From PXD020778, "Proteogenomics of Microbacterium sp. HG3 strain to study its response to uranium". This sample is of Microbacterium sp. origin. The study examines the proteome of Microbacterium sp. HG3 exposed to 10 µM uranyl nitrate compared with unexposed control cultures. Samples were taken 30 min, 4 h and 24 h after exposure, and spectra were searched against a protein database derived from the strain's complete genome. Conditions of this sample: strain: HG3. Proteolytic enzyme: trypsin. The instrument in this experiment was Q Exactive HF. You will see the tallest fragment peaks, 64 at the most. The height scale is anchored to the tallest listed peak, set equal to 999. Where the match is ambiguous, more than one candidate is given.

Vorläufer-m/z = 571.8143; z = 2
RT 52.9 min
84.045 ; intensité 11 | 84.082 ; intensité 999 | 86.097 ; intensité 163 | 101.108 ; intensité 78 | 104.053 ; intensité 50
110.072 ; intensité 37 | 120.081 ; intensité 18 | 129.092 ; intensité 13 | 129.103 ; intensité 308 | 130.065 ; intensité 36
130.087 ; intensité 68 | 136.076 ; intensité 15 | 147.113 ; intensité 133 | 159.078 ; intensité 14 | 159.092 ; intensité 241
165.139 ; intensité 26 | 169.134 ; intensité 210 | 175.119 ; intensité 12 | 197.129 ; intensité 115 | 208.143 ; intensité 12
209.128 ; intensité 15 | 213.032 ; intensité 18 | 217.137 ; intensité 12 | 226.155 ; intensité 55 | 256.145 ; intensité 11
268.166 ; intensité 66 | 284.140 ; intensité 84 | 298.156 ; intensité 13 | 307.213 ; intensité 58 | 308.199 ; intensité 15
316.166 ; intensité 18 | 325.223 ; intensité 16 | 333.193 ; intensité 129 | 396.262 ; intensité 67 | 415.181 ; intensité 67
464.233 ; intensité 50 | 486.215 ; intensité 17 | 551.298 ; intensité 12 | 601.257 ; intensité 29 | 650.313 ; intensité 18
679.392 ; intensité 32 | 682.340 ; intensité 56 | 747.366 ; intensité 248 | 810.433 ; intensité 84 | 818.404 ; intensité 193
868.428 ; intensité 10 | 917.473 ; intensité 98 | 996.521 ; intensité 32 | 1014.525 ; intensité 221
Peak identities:
147.11	y1
333.19	y2
464.23	y3
650.31	y4
747.37	y5
818.40	y6
917.47	y7
1014.53	y8
226.16	b2
325.22	b3
396.26	b4
679.39	b6
810.43	b7
996.52	b8
129.10	y1-H2O
130.09	y1-NH3
316.17	y2-NH3
208.14	b2-H2O
209.13	b2-NH3
307.21	b3-H2O
308.20	b3-NH3
101.11	a1
169.13	int. PV-CO
197.13	int. PV
256.15	int. PW-CO
268.17	int. PVA
284.14	int. PW
415.18	int. PWM
486.22	int. APWM
551.30	int. PVAPW
601.26	int. PWMW
682.34	int. PVAPWM
84.08	Imm-K-NH3
104.05	Imm-M
159.09	Imm-W
Best hit: KPVAPWMWK
Posterior probability: 99%
Also possible: nothing close
Modifications: none | Formula: C57H83N13O10S | Precursor error: +3.0 ppm | Precursor neutral mass: 1141.614 Da | Stretches of unproven order: none